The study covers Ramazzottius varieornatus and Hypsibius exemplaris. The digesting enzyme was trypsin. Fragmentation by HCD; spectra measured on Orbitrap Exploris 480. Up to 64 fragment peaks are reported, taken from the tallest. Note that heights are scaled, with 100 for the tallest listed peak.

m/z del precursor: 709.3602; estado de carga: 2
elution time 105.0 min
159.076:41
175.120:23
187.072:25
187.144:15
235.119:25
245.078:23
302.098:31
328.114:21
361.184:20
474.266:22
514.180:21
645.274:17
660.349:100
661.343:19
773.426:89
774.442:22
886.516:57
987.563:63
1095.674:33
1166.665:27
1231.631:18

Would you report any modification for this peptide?
No modifications to list.

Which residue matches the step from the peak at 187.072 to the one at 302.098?
The observed gap, 115.026, agrees with the residue mass of aspartate (D), 115.027.

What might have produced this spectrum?
DADETLIWIGER
Certainty: 90%

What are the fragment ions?
159.076 is a2, 175.120 is y1, 187.072 is b2, 245.078 is int(DE), 302.098 is b3, 361.184 is y3, 474.266 is y4, 514.180 is b5-H2O, 645.274 is b6, 660.349 is y5, 773.426 is y6, 886.516 is y7, 987.563 is y8, 1231.631 is y10

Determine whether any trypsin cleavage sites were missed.
No.